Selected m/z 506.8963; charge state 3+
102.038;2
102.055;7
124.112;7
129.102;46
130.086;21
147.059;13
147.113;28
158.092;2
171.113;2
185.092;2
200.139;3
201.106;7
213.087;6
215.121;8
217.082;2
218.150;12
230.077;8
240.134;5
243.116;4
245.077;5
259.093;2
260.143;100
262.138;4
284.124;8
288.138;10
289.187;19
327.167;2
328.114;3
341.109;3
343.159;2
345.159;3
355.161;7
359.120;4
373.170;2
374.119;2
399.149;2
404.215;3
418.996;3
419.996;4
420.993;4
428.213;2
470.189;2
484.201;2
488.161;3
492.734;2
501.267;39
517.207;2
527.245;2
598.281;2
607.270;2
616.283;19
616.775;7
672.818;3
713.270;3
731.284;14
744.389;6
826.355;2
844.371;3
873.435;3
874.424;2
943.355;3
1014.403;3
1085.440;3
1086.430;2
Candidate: [+43.0058]-MLGGDEEKDPDAAK - 99%
Mass error: +0.2 ppm
Bond coverage: 11 of 13
Protein match: Complexin-1 (CPLX1, O14810)
Precursor neutral mass: 1517.667 Da
Peak labels: 102.055: E immonium | 129.102: y1-H2O | 130.086: y1-NH3 | 147.059: a1 | 147.113: y1 | 171.113: internal LG | 185.092: internal DP-CO | 200.139: y2-H2O | 213.087: internal DP | 217.082: internal DE-CO | 218.150: y2 | 230.077: internal GGD | 245.077: internal DE | 259.093: internal EE | 260.143: a2 | 284.124: internal PDA | 288.138: b2 | 289.187: y3 | 328.114: internal DPD | 343.159: internal LGGD | 345.159: b3 | 355.161: internal PDAA | 359.120: internal GGDE | 373.170: internal EKD | 374.119: internal DEE | 399.149: internal DPDA | 404.215: y4 | 428.213: y8-H2O²⁺ | 492.734: y9-H2O²⁺ | 501.267: y5 | 517.207: b5 | 598.281: y6-H2O | 607.270: y12-H2O²⁺ | 672.818: y13²⁺ | 744.389: y7 | 873.435: y8

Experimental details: Sample from Homo sapiens. Sample conditions: run type: fraction series; material: post-mortem brain tissue; clinical group: dementia; fraction: ERLIC fraction 15. Digested with trypsin. Fragmentation was done with HCD.